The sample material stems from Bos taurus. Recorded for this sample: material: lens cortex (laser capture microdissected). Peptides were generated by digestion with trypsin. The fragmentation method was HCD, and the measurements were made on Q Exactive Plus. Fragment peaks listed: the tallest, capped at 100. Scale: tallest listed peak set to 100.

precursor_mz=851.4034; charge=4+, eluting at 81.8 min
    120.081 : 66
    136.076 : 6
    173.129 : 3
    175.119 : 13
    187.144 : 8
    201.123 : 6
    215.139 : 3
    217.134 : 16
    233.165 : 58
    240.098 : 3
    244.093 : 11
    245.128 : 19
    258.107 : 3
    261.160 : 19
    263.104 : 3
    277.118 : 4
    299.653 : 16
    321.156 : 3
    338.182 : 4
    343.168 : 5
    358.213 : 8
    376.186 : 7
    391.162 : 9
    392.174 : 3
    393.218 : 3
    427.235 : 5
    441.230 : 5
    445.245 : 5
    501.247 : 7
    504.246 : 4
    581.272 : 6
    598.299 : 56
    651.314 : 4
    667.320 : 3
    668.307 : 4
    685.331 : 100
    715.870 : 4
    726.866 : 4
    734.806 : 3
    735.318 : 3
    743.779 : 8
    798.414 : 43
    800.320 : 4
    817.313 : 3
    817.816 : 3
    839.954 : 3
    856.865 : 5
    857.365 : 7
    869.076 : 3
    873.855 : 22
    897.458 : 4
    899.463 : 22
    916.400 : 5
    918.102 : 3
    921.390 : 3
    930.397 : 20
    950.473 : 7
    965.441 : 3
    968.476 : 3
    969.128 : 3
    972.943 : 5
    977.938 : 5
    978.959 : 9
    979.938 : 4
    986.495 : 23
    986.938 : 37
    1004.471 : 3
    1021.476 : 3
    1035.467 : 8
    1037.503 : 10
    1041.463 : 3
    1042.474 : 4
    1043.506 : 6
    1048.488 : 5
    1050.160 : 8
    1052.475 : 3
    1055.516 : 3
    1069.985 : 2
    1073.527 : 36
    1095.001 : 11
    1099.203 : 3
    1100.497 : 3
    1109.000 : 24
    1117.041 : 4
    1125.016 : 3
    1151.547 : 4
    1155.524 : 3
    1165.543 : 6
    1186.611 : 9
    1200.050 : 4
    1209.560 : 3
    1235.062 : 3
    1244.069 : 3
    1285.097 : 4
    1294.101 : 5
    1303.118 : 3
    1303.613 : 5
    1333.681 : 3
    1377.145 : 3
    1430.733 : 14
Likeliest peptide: LFDQFFGEGLFEYDLLPFLSSTISPYYR + a calcium ion in place of two protons (+37.947 Da) (site open)
Estimated probability: 90%
Species: Bos taurus
Labelled peaks: 120.081 = imm. F | 136.076 = imm. Y | 173.129 = internal-LS-CO | 175.119 = y1 | 187.144 = internal-TI-CO | 201.123 = internal-LS | 215.139 = internal-TI | 217.134 = internal-PF-CO | 233.165 = a2 | 244.093 = internal-DQ | 245.128 = internal-PF | 261.160 = b2 | 263.104 = internal-FD | 299.653 = y4²⁺ | 321.156 = y2-NH3 | 338.182 = y2 | 343.168 = y5²⁺ | 358.213 = internal-LPF | 376.186 = b3 | 391.162 = internal-FDQ | 441.230 = y7-H2O²⁺ | 445.245 = internal-PFLS | 501.247 = y3 | 504.246 = b4 | 581.272 = y4-NH3 | 598.299 = y4 | 651.314 = b5 | 667.320 = y5-H2O | 668.307 = y5-NH3 | 685.331 = y5 | 715.870 = y12²⁺ | 798.414 = y6 | 899.463 = y7 | 968.476 = y8-H2O | 986.495 = y8 | 1041.463 = b9 | 1042.474 = b9+i | 1055.516 = y9-H2O | 1073.527 = y9 | 1186.611 = y10 | 1294.101 = y22-H2O²⁺ | 1303.118 = y22²⁺ | 1303.613 = y22²⁺+i | 1333.681 = y11 | 1430.733 = y12